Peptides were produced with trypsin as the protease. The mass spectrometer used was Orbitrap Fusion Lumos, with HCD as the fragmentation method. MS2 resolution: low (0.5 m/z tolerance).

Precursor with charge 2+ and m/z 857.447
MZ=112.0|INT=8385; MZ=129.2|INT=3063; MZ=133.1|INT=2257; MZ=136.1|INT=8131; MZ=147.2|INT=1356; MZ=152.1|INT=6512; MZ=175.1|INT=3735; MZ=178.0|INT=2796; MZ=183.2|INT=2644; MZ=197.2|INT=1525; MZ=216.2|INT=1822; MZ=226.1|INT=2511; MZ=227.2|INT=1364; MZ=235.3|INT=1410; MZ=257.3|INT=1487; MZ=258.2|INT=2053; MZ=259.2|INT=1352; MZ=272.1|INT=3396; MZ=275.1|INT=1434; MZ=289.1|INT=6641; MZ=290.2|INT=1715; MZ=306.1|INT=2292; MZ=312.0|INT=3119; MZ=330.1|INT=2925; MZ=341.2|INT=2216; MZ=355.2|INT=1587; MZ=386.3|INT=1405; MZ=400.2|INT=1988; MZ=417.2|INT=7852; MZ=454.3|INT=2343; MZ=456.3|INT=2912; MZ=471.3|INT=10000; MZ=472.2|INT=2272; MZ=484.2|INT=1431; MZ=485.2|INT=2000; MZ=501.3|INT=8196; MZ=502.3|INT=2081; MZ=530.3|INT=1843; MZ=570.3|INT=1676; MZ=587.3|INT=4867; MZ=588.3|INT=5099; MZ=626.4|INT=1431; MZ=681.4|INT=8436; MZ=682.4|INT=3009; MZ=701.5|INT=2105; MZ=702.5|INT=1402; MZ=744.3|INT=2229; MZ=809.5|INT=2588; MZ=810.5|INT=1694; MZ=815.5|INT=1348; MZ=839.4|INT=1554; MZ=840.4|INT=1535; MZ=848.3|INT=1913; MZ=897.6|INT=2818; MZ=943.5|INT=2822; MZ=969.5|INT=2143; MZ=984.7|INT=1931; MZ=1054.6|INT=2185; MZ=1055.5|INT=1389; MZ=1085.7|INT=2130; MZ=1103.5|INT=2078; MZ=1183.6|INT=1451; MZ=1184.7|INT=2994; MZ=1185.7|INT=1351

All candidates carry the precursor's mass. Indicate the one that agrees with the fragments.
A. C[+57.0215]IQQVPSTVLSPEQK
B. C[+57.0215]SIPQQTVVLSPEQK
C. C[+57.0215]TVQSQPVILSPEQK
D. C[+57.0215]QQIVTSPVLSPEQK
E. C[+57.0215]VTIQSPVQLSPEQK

Answer D: C[+57.0215]QQIVTSPVLSPEQK.

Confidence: firm
Fragment matches: 129.2 -> y1-H2O, 133.1 -> a1, 147.2 -> y1, 257.3 -> y2-H2O, 258.2 -> y2-NH3, 272.1 -> b2-NH3, 275.1 -> y2, 289.1 -> b2, 400.2 -> b3-NH3, 417.2 -> b3, 484.2 -> y4-NH3, 501.3 -> y4, 530.3 -> b4, 570.3 -> y5-H2O, 588.3 -> y5, 701.5 -> y6, 897.6 -> y8, 984.7 -> y9, 1085.7 -> y10, 1184.7 -> y11, 1185.7 -> y11 13C